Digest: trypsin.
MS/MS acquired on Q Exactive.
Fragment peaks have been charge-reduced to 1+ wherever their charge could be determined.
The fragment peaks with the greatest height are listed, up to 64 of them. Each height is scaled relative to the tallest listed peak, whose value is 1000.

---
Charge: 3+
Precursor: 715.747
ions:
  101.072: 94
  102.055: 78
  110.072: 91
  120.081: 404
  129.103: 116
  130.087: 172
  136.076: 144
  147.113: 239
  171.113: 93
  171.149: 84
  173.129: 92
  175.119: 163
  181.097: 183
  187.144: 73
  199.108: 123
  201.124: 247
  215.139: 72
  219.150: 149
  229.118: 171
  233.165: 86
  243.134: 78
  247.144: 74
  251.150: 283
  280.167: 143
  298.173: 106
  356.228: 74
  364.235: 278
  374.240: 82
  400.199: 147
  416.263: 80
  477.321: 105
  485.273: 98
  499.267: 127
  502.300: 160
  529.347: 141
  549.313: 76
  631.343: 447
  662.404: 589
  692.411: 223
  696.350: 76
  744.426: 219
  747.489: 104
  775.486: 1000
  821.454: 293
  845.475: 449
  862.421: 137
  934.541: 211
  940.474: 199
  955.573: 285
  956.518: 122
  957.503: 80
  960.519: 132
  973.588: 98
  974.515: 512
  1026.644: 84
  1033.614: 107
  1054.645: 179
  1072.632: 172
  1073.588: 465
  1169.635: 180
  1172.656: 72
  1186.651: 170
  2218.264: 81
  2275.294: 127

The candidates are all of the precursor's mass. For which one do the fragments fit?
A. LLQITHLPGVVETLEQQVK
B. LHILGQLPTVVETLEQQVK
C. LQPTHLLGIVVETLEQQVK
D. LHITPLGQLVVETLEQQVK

B

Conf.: confident, 99%
Fragment annotation:
y1: 147.11
y3: 374.24
y4: 502.30
y5: 631.34
y6: 744.43
y7: 845.48
y8: 974.52
y9: 1073.59
y10: 1172.66
b2: 251.15
b3: 364.24
b4: 477.32
b6: 662.40
b7: 775.49
b9: 973.59
y1-H2O: 129.10
y1-NH3: 130.09
y3-H2O: 356.23
y4-NH3: 485.27
b9-H2O: 955.57
b10-H2O: 1054.65
b13-H2O++: 692.41
a7: 747.49
LG internal: 171.11
TV-CO internal: 173.13
PT-H2O internal: 181.10
TL-CO internal: 187.14
PT internal: 199.11
TV internal: 201.12
TL internal: 215.14
VE internal: 229.12
LE internal: 243.13
Imm-Q: 101.07
Imm-E: 102.06
Imm-H: 110.07